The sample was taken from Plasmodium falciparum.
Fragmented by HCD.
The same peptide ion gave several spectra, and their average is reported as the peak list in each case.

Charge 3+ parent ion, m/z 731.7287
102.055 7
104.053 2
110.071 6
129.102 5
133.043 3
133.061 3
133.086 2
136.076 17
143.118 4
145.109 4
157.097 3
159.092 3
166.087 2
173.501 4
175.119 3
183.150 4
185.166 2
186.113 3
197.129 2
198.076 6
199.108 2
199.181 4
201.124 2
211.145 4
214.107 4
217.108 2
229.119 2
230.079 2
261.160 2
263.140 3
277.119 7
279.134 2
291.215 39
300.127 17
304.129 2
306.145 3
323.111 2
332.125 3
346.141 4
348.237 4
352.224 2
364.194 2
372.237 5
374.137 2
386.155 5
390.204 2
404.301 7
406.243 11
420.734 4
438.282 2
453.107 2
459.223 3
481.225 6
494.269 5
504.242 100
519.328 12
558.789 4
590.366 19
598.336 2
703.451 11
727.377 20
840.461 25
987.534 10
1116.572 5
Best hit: [iTRAQ4plex]-LNPEELFEC[Carbamidomethyl]TLLAIDK[iTRAQ4plex] (prob. 99%)
Molecular formula: C93[13C]6H161N21[15N]2O30S
Monoisotopic mass: 2192.1642 Da
Backbone bonds with an ion: 11 of 15
What each peak is: 102.055 -> imm E | 133.043 -> imm C(cam) | 145.109 -> tag ion | 291.215 -> y1 | 352.224 -> y5(2+) | 372.237 -> b2 | 390.204 -> ELF internal | 406.243 -> y2 | 519.328 -> y3 | 590.366 -> y4 | 598.336 -> b4 | 703.451 -> y5 | 727.377 -> b5 | 840.461 -> b6 | 987.534 -> b7 | 1116.572 -> b8